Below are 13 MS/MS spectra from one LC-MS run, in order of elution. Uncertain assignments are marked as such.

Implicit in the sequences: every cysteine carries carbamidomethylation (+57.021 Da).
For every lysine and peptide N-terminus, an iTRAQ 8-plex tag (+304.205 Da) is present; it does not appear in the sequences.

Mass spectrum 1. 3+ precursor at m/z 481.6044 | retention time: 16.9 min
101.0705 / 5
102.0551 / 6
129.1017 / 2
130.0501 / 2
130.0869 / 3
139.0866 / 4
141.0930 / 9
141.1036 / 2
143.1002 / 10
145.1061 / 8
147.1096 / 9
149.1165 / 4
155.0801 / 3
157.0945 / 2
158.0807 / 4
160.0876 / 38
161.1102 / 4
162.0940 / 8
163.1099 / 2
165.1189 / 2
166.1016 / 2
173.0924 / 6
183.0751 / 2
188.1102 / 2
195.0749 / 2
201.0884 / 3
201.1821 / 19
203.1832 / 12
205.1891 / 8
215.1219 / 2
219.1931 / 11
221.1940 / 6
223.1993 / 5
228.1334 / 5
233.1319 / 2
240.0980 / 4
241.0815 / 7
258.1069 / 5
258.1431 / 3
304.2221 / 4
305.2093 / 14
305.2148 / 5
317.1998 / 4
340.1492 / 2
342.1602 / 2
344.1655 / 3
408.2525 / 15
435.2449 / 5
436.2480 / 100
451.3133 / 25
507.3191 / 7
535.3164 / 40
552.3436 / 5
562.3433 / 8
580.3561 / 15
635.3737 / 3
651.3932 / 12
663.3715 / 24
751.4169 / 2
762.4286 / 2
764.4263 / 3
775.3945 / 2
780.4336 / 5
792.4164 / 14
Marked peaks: imm. Q at 101.0705, imm. E at 102.0551, VQ internal at 228.1334, QE-H2O internal at 240.0980, QE internal at 258.1069, whole tag at 305.2093, a1 at 408.2525, b1 at 436.2480, y1 at 451.3133, a2 at 507.3191, b2 at 535.3164, y2-H2O at 562.3433, y2 at 580.3561, a3 at 635.3737, y3 at 651.3932, b3 at 663.3715, y4-H2O at 762.4286, a4 at 764.4263, b4-NH3 at 775.3945, y4 at 780.4336, b4 at 792.4164
Assignment: MVQEAEK - confident, 99%

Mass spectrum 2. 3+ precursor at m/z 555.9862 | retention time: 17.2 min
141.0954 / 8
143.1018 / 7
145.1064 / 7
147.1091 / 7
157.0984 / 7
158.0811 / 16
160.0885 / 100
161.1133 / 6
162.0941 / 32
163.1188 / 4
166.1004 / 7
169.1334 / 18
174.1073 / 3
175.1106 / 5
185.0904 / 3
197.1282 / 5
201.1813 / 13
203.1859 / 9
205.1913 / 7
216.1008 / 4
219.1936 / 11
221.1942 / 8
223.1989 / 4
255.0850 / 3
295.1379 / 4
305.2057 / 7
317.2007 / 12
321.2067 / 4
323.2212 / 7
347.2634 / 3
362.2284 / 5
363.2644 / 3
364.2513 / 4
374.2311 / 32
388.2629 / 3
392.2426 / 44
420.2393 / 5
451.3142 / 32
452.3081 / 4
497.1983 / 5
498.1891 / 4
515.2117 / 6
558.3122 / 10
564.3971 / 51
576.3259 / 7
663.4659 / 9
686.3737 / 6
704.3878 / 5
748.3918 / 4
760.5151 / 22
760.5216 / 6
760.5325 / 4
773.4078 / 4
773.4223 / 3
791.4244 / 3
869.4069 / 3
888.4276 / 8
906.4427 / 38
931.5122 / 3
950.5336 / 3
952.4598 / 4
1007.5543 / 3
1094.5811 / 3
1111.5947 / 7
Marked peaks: a1 at 364.2513, b1 at 392.2426, y1 at 451.3142, b3-H2O at 558.3122, y2 at 564.3971, b3 at 576.3259, y3 at 663.4659, b4-H2O at 686.3737, b4 at 704.3878, y4 at 760.5216, b5-H2O at 773.4078, b5 at 791.4244, b6-H2O at 888.4276, b6 at 906.4427
Assignment: SPSQSDPVLK - confident, 99%

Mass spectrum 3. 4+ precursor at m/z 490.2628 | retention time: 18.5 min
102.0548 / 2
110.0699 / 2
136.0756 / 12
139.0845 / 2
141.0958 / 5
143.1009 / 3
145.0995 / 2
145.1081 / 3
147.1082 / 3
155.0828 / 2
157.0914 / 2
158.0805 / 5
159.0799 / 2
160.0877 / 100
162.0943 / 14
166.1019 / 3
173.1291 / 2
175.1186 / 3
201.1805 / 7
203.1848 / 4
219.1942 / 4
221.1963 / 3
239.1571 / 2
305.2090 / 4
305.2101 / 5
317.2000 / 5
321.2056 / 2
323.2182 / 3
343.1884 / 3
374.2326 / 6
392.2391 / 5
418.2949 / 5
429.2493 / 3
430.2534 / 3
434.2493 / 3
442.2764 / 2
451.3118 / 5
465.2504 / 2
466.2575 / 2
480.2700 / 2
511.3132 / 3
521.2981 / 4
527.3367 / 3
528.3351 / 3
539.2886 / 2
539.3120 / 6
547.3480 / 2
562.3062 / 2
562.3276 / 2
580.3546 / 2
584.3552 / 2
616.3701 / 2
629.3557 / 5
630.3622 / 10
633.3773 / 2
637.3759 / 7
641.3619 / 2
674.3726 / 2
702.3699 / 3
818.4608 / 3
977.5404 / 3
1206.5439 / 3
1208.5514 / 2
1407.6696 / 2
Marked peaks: imm. E at 102.0548, y1 at 175.1186, whole tag at 305.2101, b1 at 434.2493, y4 at 442.2764, b3 at 562.3062
Assignment: EAGAGAEAEAGAARPLGR - tentative, 60%

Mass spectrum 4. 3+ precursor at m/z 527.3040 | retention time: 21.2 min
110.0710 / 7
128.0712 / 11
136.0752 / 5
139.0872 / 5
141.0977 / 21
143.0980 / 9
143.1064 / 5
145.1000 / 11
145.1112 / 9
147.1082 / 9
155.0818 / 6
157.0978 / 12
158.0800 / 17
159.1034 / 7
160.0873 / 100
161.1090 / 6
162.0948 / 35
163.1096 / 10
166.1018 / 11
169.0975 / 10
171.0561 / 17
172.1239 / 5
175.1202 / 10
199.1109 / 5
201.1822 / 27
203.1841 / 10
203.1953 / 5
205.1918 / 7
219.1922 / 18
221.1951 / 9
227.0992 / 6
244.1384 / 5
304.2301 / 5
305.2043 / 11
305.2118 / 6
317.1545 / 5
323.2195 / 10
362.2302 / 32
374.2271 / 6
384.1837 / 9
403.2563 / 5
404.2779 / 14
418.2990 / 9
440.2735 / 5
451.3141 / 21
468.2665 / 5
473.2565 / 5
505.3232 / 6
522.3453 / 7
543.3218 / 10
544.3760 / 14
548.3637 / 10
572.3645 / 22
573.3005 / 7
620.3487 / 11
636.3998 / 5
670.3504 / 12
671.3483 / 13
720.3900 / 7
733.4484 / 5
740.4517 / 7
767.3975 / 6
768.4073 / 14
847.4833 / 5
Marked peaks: whole tag at 305.2118, b1 at 404.2779, y1 at 451.3141, y2-NH3 at 505.3232, y2 at 522.3453, b3 at 620.3487, y3 at 636.3998, b4 at 733.4484, b5 at 847.4833
Assignment: VSELNPNAK - fairly confident, 90%

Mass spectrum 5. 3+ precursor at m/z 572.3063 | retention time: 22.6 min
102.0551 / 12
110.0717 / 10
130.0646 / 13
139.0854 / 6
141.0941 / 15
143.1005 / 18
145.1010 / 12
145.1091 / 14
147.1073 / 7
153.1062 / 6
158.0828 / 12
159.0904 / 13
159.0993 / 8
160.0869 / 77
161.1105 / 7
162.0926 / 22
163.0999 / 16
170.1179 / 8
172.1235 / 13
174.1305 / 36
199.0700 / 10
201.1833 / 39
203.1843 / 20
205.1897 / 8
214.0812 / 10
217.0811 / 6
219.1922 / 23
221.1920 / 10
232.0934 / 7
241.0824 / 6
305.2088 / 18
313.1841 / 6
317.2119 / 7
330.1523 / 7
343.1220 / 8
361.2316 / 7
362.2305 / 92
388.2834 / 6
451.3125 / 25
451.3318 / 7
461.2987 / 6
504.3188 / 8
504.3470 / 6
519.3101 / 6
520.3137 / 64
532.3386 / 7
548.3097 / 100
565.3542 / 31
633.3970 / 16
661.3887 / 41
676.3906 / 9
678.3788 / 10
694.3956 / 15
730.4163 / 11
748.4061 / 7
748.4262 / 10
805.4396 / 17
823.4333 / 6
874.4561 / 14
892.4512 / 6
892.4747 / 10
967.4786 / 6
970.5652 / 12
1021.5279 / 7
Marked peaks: imm. E at 102.0551, imm. W at 159.0904, SE-H2O internal at 199.0700, SE internal at 217.0811, whole tag at 305.2088, b1 at 362.2305, y1 at 451.3125, a2 at 520.3137, b2 at 548.3097, y2 at 565.3542, a3 at 633.3970, b3 at 661.3887, y3-H2O at 676.3906, y3 at 694.3956, b4-H2O at 730.4163, b4 at 748.4262, b5 at 805.4396, y4 at 823.4333, b6-H2O at 874.4561, y5-H2O at 892.4512, b6 at 892.4747, y6 at 967.4786, b7 at 1021.5279
Assignment: GWISGSEENK - confident, 99%

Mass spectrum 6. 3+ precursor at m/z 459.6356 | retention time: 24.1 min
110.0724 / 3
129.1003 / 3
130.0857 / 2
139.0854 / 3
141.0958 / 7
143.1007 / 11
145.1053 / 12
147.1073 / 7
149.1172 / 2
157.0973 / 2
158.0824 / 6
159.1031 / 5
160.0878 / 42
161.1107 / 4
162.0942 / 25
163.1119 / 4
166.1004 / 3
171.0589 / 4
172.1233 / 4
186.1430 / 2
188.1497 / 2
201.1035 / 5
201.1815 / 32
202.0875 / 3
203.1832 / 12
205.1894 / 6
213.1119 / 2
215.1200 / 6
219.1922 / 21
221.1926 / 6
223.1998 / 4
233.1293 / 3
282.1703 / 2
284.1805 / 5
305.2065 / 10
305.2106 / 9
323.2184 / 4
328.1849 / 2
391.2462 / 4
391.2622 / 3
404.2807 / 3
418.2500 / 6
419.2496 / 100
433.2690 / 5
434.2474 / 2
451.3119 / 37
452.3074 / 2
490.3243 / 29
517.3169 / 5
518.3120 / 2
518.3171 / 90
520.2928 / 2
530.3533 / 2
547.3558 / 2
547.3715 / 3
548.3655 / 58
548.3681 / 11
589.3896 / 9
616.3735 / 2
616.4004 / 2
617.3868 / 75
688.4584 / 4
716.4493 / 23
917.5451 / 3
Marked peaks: whole tag at 305.2065, b1 at 419.2496, y1 at 451.3119, a2 at 490.3243, b2 at 518.3171, y2-H2O at 530.3533, y2 at 548.3681, a3 at 589.3896, b3 at 617.3868, a4 at 688.4584, b4 at 716.4493
Assignment: NVVVIPK - confident, 99%

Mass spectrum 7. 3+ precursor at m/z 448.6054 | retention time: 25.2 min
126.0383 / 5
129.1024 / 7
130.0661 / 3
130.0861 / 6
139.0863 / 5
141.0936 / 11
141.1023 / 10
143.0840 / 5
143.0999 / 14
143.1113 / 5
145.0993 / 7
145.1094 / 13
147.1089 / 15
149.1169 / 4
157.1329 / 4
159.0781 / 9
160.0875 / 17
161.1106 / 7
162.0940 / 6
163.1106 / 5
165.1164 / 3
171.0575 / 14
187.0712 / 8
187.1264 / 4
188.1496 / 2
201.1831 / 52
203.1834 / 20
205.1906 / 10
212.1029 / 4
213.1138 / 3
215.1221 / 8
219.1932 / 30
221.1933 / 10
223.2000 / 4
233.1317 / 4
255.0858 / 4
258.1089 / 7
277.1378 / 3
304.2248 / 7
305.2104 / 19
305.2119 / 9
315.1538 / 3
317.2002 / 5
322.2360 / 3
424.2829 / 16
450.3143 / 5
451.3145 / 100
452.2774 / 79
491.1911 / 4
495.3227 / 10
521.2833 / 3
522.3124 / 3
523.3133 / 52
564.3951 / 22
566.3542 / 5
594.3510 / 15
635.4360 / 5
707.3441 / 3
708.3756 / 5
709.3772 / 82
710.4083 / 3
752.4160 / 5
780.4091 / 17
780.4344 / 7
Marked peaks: AD internal at 187.0712, AAD internal at 258.1089, whole tag at 305.2104, a1 at 424.2829, y1 at 451.3145, b1 at 452.2774, a2 at 495.3227, b2 at 523.3133, y2 at 564.3951, a3 at 566.3542, b3 at 594.3510, y3 at 635.4360, b4 at 709.3772, a5 at 752.4160, b5 at 780.4091
Assignment: FAADAIK - confident, 99%

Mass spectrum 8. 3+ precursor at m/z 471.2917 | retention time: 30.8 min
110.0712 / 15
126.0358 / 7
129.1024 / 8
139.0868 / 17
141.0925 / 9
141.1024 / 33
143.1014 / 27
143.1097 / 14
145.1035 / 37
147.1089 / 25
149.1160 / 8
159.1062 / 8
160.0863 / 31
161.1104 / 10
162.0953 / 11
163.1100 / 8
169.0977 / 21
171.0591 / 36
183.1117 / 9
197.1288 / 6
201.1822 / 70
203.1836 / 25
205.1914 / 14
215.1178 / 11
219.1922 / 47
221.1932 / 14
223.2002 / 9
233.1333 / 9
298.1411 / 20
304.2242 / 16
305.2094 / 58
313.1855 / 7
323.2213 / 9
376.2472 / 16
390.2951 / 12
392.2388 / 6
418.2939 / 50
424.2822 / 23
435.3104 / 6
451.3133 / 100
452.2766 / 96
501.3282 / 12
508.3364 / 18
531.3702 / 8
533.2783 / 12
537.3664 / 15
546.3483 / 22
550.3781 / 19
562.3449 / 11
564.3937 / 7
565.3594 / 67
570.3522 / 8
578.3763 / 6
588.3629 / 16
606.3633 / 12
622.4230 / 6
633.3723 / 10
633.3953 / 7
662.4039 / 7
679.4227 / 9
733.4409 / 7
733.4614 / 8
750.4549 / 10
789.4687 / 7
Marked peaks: whole tag at 305.2094, a1 at 424.2822, y1 at 451.3133, b1 at 452.2766, a2 at 537.3664, y2 at 550.3781, b2 at 565.3594, y3 at 679.4227, b4 at 733.4409, y4 at 750.4549
Assignment: FLPAEVK - confident, 99%

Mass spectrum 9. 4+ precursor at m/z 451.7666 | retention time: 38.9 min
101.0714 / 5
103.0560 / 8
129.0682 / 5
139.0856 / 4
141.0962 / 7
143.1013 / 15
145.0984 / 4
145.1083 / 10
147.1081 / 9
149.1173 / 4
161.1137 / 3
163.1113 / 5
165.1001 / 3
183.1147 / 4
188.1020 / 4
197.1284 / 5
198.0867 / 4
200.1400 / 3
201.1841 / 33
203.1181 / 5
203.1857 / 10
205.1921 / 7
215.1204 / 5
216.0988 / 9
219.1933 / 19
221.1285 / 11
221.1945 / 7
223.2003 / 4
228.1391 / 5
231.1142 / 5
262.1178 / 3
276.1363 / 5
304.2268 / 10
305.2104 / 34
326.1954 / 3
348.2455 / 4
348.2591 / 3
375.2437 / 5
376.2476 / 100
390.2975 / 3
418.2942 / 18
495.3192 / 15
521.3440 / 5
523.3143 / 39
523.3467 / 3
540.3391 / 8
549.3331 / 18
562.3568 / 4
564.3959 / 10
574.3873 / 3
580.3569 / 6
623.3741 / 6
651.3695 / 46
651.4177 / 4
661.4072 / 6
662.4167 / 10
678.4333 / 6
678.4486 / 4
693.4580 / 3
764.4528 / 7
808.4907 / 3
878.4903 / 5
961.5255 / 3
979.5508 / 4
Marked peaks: imm. Q at 101.0714, FN internal at 262.1178, whole tag at 305.2104, a1 at 348.2455, b1 at 376.2476, a2 at 495.3192, b2 at 523.3143, y2 at 564.3959, a3 at 623.3741, b3 at 651.3695, y3-NH3 at 661.4072, y3 at 678.4486, b4 at 764.4528, y4-NH3 at 808.4907, b5 at 878.4903, b6-H2O at 961.5255, b6 at 979.5508
Assignment: AFQINTFNLK - confident, 99%

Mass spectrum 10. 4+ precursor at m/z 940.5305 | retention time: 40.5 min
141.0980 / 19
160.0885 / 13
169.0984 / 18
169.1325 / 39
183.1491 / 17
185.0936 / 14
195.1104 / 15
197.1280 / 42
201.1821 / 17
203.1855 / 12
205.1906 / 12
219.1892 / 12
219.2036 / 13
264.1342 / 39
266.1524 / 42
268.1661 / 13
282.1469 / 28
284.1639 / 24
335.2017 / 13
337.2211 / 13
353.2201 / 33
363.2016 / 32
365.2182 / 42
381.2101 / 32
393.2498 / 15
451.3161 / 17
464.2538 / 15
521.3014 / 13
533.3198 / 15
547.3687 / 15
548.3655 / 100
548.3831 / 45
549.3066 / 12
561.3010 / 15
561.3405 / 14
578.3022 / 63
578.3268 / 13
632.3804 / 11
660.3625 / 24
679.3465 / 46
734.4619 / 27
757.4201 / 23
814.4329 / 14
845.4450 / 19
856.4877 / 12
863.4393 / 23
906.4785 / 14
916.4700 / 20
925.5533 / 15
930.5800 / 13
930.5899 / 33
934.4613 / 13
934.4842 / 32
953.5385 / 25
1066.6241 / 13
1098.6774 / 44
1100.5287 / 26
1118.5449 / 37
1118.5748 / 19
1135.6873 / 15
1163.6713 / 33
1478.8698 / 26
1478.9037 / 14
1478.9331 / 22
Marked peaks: APV internal at 268.1661, PAPV internal at 365.2182, PPSV internal at 381.2101, PVPV internal at 393.2498, y1 at 451.3161, y2 at 548.3655, PPPTPA internal at 561.3010, PAPVPV internal at 561.3405, b3 at 578.3022, b4 at 679.3465, y4 at 734.4619, b6-H2O at 845.4450, b6 at 863.4393, a7 at 906.4785, b7-H2O at 916.4700, y6 at 930.5899, b7 at 934.4842, y8 at 1098.6774, b9 at 1118.5748, y12 at 1478.9037
Assignment: SADTPSAPSPPPTPAPVPVPLPPSVPAPVSVPK - fairly confident, 90%

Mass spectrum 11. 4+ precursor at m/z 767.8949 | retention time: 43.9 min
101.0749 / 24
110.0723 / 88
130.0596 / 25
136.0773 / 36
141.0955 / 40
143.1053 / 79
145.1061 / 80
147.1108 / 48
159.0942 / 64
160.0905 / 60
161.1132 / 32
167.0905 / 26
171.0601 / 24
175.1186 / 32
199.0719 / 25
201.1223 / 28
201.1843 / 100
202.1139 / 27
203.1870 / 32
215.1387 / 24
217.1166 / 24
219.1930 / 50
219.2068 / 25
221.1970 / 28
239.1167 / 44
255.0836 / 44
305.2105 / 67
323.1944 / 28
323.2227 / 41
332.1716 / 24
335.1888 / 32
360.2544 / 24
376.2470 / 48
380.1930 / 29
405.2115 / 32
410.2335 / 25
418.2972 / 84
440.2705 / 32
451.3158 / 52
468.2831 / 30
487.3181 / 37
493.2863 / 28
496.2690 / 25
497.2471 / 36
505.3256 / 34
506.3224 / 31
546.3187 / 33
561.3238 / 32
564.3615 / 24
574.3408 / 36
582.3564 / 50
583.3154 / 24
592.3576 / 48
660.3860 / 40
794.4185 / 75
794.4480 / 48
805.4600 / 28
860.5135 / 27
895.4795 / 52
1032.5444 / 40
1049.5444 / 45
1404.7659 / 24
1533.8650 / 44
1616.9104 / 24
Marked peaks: imm. H at 110.0723, imm. Y at 136.0773, whole tag at 305.2105, LQY internal at 405.2115, b1 at 418.2972, y1 at 451.3158, b2-H2O at 487.3181, b2 at 505.3256, a3 at 564.3615, b3-H2O at 574.3408, y2 at 582.3564, b3 at 592.3576, y4 at 794.4480, b5 at 805.4600, y5 at 895.4795, y6 at 1032.5444, b7 at 1049.5444
Assignment: LSSVNEDLDNQLQYLHTPDMK - confident, 99%

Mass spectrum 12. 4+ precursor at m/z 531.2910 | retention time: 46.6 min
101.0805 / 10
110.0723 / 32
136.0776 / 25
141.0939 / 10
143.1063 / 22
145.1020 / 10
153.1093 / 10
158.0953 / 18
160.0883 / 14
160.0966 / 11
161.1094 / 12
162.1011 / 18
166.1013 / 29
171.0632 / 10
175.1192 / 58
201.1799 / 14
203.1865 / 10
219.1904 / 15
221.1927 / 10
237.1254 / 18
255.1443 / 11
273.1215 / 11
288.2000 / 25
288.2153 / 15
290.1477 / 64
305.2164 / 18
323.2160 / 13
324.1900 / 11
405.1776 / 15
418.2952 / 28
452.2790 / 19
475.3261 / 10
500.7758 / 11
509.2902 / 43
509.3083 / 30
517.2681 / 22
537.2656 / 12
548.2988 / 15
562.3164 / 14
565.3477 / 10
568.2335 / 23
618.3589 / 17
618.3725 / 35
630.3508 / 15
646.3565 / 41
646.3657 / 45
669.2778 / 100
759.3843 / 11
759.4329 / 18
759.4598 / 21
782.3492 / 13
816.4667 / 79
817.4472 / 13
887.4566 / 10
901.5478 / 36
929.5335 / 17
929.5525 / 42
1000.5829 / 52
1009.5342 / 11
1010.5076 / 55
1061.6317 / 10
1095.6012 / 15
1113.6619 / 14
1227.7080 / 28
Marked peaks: imm. H at 110.0723, imm. Y at 136.0776, y1-NH3 at 158.0953, y1 at 175.1192, y2-NH3 at 273.1215, y2 at 290.1477, y3 at 405.1776, b1 at 452.2790, b2 at 509.3083, y4 at 568.2335, a3 at 618.3725, b3 at 646.3657, y5 at 669.2778, b4 at 759.4329, b5 at 816.4667, a6 at 901.5478, b6 at 929.5525, b7 at 1000.5829, b8 at 1113.6619, b9 at 1227.7080
Assignment: FGHLGLAINLITYDDR - confident, 99%

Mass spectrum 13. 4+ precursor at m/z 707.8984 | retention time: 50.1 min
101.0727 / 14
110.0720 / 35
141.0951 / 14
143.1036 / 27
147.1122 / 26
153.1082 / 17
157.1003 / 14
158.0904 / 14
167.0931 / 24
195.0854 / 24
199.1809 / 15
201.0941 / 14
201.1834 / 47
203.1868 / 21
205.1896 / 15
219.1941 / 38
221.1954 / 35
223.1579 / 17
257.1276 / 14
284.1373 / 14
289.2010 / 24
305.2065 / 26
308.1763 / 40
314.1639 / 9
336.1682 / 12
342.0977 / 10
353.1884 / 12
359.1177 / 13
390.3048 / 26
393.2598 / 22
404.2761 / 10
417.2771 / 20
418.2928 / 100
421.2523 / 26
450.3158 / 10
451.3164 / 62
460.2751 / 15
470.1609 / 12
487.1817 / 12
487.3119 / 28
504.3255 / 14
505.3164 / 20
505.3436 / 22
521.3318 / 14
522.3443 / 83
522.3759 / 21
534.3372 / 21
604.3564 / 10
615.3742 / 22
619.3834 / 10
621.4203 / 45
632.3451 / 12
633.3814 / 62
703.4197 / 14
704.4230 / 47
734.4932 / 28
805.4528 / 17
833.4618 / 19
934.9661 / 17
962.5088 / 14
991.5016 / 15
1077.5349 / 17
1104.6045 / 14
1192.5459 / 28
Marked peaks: imm. H at 110.0720, DDQ internal at 359.1177, a1 at 390.3048, b1 at 418.2928, LLGH internal at 421.2523, y1 at 451.3164, b2-H2O at 487.3119, b2 at 505.3164, y2 at 522.3443, b3-H2O at 615.3742, y3 at 621.4203, b3 at 633.3814, b4 at 704.4230, y4 at 734.4932, b5 at 833.4618, b14++ at 934.9661, b6 at 962.5088, b15++ at 991.5016, b7 at 1077.5349, b17++ at 1104.6045, b8 at 1192.5459
Assignment: ISQAEEDDQQLLGHLLLVAK - confident, 99%

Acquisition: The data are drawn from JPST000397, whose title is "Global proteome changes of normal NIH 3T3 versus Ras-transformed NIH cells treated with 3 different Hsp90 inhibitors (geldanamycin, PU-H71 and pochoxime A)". The specimen is from Mus musculus. Cell pellets after 24 h inhibitor or DMSO treatment; tryptic digestion, iTRAQ 8-plex labelling, peptide fractionation, LC-MS/MS on TripleTOF 5600, quantification with ProteinPilot. Sample conditions: material: cultured fibroblast cells; time: 24 h treatment; medium: DMEM with 10% fetal bovine serum; mixed in run: normal NIH-3T3 and Ras-transformed NIH-3T3 cells treated with vehicle (DMSO), geldanamycin, PU-H71 or pochoxime A. The protease here was trypsin. Instrument for these spectra: TripleTOF 5600.